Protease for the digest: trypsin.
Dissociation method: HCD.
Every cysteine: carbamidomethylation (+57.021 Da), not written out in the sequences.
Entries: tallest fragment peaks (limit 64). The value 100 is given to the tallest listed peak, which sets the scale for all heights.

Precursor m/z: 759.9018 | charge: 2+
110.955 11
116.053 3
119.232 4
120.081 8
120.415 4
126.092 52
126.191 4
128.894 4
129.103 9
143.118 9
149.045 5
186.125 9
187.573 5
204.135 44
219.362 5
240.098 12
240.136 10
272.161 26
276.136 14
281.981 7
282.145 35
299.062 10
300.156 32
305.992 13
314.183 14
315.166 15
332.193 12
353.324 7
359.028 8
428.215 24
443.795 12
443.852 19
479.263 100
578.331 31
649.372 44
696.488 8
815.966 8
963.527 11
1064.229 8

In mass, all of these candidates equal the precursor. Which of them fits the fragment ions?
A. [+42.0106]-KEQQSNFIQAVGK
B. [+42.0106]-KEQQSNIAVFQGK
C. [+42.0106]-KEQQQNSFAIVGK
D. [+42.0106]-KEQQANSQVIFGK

(B)
How many b and y ions does each candidate match? 4 for A, 8 for B, 4 for C and 4 for D.

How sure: high, 99%
Annotation: 204.135 [y2 +GK]; 332.193 [y3 +Q]; 479.263 [y4 +F]; 578.331 [y5 +V]; 649.372 [y6 +A]; 963.527 [y9 +SNI]; 300.156 [b2 +[+42.0106]-KE]; 428.215 [b3 +Q]; 129.103 [y1-H2O]; 186.125 [y2-H2O]; 314.183 [y3-H2O]; 315.166 [y3-NH3]; 282.145 [b2-H2O]; 143.118 [a1]; 272.161 [a2]; 276.136 [int. FQ]; 120.081 [imm F]